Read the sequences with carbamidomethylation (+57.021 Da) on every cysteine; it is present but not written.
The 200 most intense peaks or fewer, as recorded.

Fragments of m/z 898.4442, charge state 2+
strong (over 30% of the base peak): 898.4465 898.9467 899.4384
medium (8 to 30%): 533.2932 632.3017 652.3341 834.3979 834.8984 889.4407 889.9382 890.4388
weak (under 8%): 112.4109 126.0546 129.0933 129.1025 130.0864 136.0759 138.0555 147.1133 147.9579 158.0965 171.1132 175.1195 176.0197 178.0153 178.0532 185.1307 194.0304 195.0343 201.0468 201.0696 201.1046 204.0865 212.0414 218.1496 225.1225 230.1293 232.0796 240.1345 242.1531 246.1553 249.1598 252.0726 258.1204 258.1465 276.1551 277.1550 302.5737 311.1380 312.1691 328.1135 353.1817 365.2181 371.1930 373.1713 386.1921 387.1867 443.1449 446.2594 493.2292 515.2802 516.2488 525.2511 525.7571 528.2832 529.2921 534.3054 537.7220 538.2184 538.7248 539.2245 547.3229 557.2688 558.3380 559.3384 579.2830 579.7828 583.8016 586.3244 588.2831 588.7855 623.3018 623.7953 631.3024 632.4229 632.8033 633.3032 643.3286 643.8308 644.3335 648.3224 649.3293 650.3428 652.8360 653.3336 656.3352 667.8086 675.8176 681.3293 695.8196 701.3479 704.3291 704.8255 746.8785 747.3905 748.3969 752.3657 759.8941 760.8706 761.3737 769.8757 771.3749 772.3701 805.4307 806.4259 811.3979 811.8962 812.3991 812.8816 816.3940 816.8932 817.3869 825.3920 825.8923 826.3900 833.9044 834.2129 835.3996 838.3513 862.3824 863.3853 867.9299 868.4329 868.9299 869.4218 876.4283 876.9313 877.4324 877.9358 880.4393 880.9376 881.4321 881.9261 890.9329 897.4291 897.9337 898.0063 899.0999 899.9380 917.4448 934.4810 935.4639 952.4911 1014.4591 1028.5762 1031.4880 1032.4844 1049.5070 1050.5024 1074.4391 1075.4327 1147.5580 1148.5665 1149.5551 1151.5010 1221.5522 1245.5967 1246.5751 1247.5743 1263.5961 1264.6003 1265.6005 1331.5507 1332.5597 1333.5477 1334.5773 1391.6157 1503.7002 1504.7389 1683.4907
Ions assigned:
y1 147.1133
y2 276.1551
y4 446.2594
y5 533.2932
y6 648.3224
y7 747.3905
y10 1147.5580
y11^2+ 652.3341
b2 277.1550
b4 493.2292
b6 805.4307
b7 934.4810
b8 1049.5070
b8^2+ 525.2511
b9 1148.5665
b10 1263.5961
b10^2+ 632.3017
b11^2+ 675.8176
b12^2+ 704.3291
b13^2+ 760.8706
b14^2+ 825.3920
y1-18 129.1025
y1-17 130.0864
y2-18 258.1465
y5-18 515.2802
y11-18^2+ 643.3286
b7-17 917.4448
b8-18 1031.4880
b8-17 1032.4844
b8-18^2+ 516.2488
b10-18 1245.5967
b10-17 1246.5751
b10-18^2+ 623.3018
b12-17^2+ 695.8196
b13-17 1503.7002
b14-18^2+ 816.3940
a2 249.1598
precursor-18^2+ 889.4407
precursor-17^2+ 889.9382
precursor^2+ 898.4465
int(GL) 171.1132
int(DSGL) 373.1713
int(SGLE) 387.1867
Y immonium 136.0759
b8^2+ 13C 525.7571
b10^2+ 13C 632.8033
b10^2+ 13C2 633.3032
y11-18^2+ 13C 643.8308
y11-18^2+ 13C2 644.3335
y6 13C 649.3293
y11^2+ 13C 652.8360
y11^2+ 13C2 653.3336
b12^2+ 13C 704.8255
y7 13C 748.3969
b13^2+ 13C 761.3737
b14-18^2+ 13C 816.8932
b14^2+ 13C 825.8923
b14^2+ 13C2 826.3900
precursor-17^2+ 13C 890.4388
precursor-17^2+ 13C2 890.9329
precursor^2+ 13C 898.9467
b8 13C 1050.5024
b10-17 13C 1247.5743
b10 13C 1264.6003
b10 13C2 1265.6005
Best hit: YLTDRREDVDSGLEK (99%)
Modified residues: none | Cleavages seen: 12 of 14 | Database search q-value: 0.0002 | Order not shown by the fragments: Y1-L2, T3-D4

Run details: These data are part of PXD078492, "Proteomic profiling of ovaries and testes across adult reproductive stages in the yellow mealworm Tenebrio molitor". Sample species: Tenebrio molitor. Experimental condition: material: ovary; time: 1 days post-eclosion. The digest was prepared with trypsin. These are HCD spectra acquired on Q Exactive HF.